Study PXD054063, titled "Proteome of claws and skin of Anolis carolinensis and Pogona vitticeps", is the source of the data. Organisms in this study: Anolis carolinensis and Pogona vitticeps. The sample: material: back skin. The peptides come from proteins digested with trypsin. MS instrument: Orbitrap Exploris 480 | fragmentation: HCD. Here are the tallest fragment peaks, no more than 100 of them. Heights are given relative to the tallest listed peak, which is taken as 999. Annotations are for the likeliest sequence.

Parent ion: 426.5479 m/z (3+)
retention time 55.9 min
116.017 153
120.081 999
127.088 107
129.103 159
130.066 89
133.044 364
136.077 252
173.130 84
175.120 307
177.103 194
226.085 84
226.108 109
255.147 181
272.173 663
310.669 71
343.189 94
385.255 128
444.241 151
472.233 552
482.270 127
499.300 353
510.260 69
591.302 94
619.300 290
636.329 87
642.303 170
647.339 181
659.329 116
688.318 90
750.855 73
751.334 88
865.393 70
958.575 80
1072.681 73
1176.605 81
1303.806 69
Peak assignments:
175.120: y1
272.173: y2
385.255: y3
499.300: y4
659.329: y5
343.189: b2
472.233: b3
619.300: b4
255.147: y2-NH3
482.270: y4-NH3
642.303: y5-NH3
444.241: a3
591.302: a4
120.081: imm F
133.044: imm C(cam)
Likeliest peptide: RWEFC(+57.02)NIPR
Conf.: 99%
Mods: carbamidomethylation on C5 | Chemical formula: C57H84N18O14S | Calculated mass: 1276.6135 Da | Error: +6.5 ppm | Share of listed intensity explained: 67% | Cleavages seen: 7 of 8 | Observed mass: 1276.622 Da | Residues whose order the peaks leave open: R1-W2